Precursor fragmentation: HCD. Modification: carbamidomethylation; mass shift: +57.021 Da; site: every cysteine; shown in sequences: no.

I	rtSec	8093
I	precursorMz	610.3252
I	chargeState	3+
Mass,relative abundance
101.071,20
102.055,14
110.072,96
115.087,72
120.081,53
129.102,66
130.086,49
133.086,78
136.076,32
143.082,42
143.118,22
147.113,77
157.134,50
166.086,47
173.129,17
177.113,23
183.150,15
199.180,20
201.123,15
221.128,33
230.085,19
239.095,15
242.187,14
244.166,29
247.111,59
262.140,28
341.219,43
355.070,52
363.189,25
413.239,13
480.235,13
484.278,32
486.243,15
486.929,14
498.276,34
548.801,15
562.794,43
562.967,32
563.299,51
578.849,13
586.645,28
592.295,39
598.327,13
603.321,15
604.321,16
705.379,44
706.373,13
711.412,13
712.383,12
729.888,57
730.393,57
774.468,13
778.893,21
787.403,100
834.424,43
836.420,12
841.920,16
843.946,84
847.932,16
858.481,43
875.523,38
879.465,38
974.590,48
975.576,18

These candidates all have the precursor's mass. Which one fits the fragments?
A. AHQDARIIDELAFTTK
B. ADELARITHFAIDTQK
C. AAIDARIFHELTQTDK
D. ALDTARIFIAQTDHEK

C.

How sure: firm
Peaks accounted for: 101.071 -> immonium Q | 102.055 -> immonium E | 110.072 -> immonium H | 115.087 -> a2 | 120.081 -> immonium F | 129.102 -> y1-H2O | 130.086 -> y1-NH3 | 143.082 -> b2 | 147.113 -> y1 | 262.140 -> y2 | 363.189 -> y3 | 486.243 -> y8^2 | 498.276 -> b9^2 | 562.794 -> b10^2 | 562.967 -> y14^3 | 563.299 -> y14^3 13C | 586.645 -> y15^3 | 592.295 -> y5 | 598.327 -> b6 | 604.321 -> p-H2O^3 | 705.379 -> y6 | 711.412 -> b7 | 729.888 -> y12^2 | 730.393 -> y12^2 13C | 778.893 -> y13-NH3^2 | 787.403 -> y13^2 | 834.424 -> y7 | 841.920 -> b15^2 | 843.946 -> y14^2 | 858.481 -> b8 | 879.465 -> y15^2